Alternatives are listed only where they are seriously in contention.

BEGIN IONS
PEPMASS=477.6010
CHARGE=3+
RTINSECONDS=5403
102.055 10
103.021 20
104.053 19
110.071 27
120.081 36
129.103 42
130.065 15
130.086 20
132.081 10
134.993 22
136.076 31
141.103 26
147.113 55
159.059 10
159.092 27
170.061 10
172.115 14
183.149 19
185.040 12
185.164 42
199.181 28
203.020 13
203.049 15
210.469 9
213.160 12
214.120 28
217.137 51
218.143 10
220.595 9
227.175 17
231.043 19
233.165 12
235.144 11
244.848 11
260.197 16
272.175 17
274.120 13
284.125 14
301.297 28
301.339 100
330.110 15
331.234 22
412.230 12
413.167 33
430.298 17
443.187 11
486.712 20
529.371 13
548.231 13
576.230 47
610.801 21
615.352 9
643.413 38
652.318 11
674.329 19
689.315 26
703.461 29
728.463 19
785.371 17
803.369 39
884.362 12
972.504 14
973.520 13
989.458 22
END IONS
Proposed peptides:
1. PGEEYIVNVVALK | 0.99
Elemental formula: C66H107N15O20
Precursor error: -0.4 ppm
Matched intensity: 29%
From protein: Tenascin-R (Tnr, Q8BYI9)
Protein positions: 476-488
Measured neutral mass: 1429.781 Da
Residues whose order the peaks leave open: P1-E3
Explained peaks: 102.055 -> imm. E | 129.103 -> y1-H2O | 130.086 -> y1-NH3 | 136.076 -> imm. Y | 147.113 -> y1 | 260.197 -> y2 | 284.125 -> b3 | 331.234 -> y3 | 413.167 -> b4 | 430.298 -> y4 | 529.371 -> y5 | 548.231 -> a5 | 576.230 -> b5 | 643.413 -> y6 | 689.315 -> b6

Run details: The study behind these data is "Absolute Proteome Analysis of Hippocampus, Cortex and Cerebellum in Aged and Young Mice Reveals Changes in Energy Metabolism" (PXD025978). Organism of origin: Mus musculus. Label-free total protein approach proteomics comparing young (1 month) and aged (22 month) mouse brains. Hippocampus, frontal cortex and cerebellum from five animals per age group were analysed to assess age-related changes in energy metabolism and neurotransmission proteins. Conditions of this sample: strain: C57BL/10J; extract: SDS lysate, MED FASP LysC and trypsin digest. enzyme=trypsin. Fragmentation: HCD; instrument: Q Exactive HF.